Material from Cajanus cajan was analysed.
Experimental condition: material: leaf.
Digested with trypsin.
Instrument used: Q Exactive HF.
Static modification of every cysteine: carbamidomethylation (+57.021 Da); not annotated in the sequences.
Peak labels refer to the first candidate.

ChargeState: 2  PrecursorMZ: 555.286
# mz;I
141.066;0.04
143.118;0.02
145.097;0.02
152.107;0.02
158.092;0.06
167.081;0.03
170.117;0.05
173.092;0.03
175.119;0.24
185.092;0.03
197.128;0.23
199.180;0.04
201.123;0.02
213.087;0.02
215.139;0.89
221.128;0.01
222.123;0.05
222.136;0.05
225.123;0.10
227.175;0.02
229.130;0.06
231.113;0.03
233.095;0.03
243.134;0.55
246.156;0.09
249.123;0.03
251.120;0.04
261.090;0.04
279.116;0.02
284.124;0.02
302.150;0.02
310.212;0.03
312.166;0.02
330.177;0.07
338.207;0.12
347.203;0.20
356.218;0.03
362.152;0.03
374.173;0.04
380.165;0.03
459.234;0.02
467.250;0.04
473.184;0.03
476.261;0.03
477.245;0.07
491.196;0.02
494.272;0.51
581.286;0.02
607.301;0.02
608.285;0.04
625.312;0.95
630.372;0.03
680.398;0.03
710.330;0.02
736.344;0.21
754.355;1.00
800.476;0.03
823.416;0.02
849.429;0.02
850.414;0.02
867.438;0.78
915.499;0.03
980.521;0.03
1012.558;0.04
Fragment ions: internal TA-CO 145.097; y1-NH3 158.092; internal TA 173.092; y1 175.119; internal LL-CO 199.180; a2 215.139; internal FT-CO 221.128; b2-H2O 225.123; internal LL 227.175; y2-NH3 229.130; internal FT-H2O 231.113; internal EM-CO 233.095; b2 243.134; y2 246.156; internal FT 249.123; internal MF-CO 251.120; internal EM 261.090; internal MF 279.116; y3-NH3 330.177; b3-H2O 338.207; y3 347.203; b3 356.218; internal MFT-H2O 362.152; internal LEM 374.173; internal MFT 380.165; b4-H2O 467.250; y4-H2O 476.261; y4-NH3 477.245; y4 494.272; y5-H2O 607.301; y5-NH3 608.285; y5 625.312; y6-H2O 736.344; y6 754.355; y7-H2O 849.429; y7-NH3 850.414; y7 867.438; y8 980.521
Match: ELLEMFTAR
Confidence in the match: high
Could also be: none
Intensity explained: 88%; Protein: Aminotransferase y4uB (KK1_021684, A0A151TM08); Observed mass: 1108.557 Da